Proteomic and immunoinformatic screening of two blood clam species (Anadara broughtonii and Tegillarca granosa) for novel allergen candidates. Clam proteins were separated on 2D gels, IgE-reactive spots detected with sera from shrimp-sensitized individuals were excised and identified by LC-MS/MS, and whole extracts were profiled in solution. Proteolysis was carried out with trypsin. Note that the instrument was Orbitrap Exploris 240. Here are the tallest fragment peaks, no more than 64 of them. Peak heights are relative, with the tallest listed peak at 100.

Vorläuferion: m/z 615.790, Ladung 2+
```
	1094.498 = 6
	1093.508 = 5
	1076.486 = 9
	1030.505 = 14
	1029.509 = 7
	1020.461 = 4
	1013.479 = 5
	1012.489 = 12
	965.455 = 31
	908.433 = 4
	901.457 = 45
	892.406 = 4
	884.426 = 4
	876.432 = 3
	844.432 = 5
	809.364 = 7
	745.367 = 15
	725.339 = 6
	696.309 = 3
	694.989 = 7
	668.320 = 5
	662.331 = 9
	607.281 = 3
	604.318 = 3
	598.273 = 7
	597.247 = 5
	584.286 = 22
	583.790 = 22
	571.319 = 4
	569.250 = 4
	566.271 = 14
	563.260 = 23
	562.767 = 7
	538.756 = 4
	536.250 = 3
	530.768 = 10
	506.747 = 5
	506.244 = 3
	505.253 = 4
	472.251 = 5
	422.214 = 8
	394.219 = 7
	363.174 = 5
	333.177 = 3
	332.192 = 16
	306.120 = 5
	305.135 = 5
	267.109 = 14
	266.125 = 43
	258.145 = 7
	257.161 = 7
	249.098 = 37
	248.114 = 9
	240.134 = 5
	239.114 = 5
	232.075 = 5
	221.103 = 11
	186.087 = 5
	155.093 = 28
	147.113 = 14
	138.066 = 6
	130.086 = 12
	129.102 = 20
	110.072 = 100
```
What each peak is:
110.072 imm. H
129.102 y1-H2O
130.086 y1-NH3
147.113 y1
186.087 internal-GQ
248.114 b2-H2O
249.098 b2-NH3
257.161 y2-H2O
258.145 y2-NH3
266.125 b2
332.192 y3
472.251 y5-CH4SO
536.250 y5
583.790 p-CH4SO(2+)
607.281 y6
892.406 b9-CH4SO
901.457 y9-CH4SO
965.455 y9
1020.461 b10-CH4SO
1029.509 y10-CH4SO
1076.486 y10-NH3
1093.508 y10
Match: HQC[+57.0215]VVAGM[+15.9949]GQK, confident
Mods: carbamidomethylation on C3 and oxidation on M8
Chemical formula: C49H83N17O16S2
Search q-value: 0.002
Precursor neutral mass: 1229.565 Da
Stretches of unproven order: C3-V5, G7-M8, G9-Q10